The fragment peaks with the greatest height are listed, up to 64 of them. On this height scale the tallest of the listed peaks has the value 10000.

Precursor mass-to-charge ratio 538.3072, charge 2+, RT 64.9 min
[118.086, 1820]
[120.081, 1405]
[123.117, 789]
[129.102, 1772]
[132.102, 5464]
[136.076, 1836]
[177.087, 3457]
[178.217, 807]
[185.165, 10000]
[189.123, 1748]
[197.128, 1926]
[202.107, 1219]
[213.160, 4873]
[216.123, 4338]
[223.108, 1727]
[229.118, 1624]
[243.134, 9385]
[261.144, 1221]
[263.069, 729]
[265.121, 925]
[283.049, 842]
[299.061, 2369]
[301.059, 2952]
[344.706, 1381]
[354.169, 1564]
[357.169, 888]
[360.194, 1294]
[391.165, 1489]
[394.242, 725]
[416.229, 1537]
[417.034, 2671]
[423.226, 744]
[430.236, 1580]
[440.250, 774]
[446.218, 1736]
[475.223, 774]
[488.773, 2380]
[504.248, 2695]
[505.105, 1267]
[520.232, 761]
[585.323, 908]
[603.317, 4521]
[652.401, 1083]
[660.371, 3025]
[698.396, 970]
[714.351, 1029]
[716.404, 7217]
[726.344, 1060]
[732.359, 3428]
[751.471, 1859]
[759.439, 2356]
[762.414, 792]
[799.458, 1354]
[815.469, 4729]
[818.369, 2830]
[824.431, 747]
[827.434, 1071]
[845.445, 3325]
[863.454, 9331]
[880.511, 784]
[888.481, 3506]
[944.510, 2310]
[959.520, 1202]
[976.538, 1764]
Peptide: VLM(ox)DKLVEL, very high
Chemical formula: C48H86N10O15S; Calculated mass: 1074.5995 Da; Precursor error: +0.3 ppm; Cleavages seen: 8 of 8; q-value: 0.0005; Protein: Apolipoprotein B-100 (APOB, P04114); Species: Homo sapiens
Peak labels:
185.165  a2
243.134  y2-H2O
863.454  y7
716.404  b6
132.102  y1
213.160  b2
815.469  b7
603.317  b5
845.445  y7-H2O
504.248  int. LM(ox)DK
488.773  y8++
944.510  b8
751.471  b7-CH4SO
976.538  y8
229.118  int. VE
391.165  int. M(ox)DK
799.458  y7-CH4SO
360.194  b3
261.144  y2
959.520  y8-NH3
652.401  b6-CH4SO
698.396  b6-H2O
880.511  b8-CH4SO
475.223  b4
423.226  y7-H2O++
263.069  int. M(ox)D

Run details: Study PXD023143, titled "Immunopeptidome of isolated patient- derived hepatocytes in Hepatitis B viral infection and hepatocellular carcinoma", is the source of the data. Source organism: Homo sapiens. Experimental condition: extract: HLA-I bound peptides (immunoprecipitation). The peptides under study were measured in the absence of a protease digestion step. Acquired on Orbitrap Fusion Lumos with HCD.